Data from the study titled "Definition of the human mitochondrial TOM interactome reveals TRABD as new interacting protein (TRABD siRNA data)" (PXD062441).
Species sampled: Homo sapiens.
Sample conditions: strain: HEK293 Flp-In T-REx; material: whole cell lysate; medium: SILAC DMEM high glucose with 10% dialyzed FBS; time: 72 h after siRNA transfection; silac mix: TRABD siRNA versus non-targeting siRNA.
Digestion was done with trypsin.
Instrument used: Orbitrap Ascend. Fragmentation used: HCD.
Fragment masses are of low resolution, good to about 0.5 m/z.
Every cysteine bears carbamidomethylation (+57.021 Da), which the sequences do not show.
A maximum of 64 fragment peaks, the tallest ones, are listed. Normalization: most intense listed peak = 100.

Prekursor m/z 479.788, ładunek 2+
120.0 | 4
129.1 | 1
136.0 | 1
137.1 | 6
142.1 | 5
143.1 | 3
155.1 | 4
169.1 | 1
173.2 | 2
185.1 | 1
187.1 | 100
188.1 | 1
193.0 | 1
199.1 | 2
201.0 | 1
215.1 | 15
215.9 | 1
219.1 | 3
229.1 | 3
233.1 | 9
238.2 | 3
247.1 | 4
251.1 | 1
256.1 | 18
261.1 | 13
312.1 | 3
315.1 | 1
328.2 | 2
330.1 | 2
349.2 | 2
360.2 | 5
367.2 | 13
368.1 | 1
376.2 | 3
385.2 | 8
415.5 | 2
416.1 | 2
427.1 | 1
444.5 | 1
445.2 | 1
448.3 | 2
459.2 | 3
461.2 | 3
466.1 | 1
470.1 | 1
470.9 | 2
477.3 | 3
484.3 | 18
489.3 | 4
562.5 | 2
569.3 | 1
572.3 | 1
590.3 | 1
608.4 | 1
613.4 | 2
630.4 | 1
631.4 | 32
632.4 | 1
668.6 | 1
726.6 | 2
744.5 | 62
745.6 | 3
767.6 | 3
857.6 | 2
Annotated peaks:
155.1: y1
256.1: y2
385.2: y3
484.3: y4
631.4: y5
744.5: y6
215.1: b2
137.1: y1-H2O
238.2: y2-H2O
367.2: y3-H2O
726.6: y6-H2O
187.1: a2
120.0: immonium F
368.1: y3-H2O M+1
632.4: y5 M+1
745.6: y6 M+1
Proposed peptides:
* TIIFVETK(+8)	secure, 99%
Modified residues: a heavy SILAC label on K8 | Explained intensity: 72% | Backbone bonds with an ion: 6 of 7 | Protein: Probable ATP-dependent RNA helicase DDX17 (DDX17, Q92841) | Location: 421-428 | Precursor neutral mass: 957.561 Da | Residues whose order the peaks leave open: T1-I2